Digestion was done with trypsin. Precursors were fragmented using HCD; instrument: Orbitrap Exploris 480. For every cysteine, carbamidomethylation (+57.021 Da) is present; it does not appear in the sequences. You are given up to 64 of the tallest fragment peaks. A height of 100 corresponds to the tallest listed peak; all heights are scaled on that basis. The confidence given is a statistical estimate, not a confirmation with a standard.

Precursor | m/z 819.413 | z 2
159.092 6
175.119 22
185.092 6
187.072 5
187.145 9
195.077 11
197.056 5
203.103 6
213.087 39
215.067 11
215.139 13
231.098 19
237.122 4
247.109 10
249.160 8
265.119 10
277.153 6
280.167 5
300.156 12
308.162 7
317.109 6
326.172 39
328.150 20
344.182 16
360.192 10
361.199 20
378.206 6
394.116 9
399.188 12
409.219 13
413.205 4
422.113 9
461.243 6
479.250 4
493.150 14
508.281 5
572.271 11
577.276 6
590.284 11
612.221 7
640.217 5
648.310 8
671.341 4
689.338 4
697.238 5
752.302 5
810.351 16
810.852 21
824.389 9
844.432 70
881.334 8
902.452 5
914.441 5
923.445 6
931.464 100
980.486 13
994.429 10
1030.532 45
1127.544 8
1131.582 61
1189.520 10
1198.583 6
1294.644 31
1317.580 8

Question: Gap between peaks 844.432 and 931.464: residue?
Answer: gap=87.032; residue=serine (S); residue mass=87.032

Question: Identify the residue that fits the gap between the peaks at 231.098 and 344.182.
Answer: Subtraction gives 113.084, which matches the residue mass of leucine or isoleucine (L/I) (113.084).

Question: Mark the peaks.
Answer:
175.119,y(1)
361.199,y(2)
577.276,y(4)
648.310,y(5)
844.432,y(7)
931.464,y(8)
1030.532,y(9)
1131.582,y(10)
1294.644,y(11)
231.098,b(2)
344.182,b(3)
914.441,y(8)-NH3
213.087,b(2)-H2O
326.172,b(3)-H2O
590.284,b(5)-H2O
203.103,a(2)
185.092,int. SP
187.145,int. TL-CO
215.139,int. TL
237.122,int. YT-CO
247.109,int. YT-H2O
249.160,int. LY-CO
265.119,int. YT
277.153,int. LY
360.192,int. TLY-H2O
378.206,int. TLY
479.250,int. TLYT
159.092,imm(W)

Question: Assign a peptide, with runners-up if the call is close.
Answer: {"ETLYTVSPVASEWR": 0.99}

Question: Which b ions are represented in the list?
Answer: b2 and b3.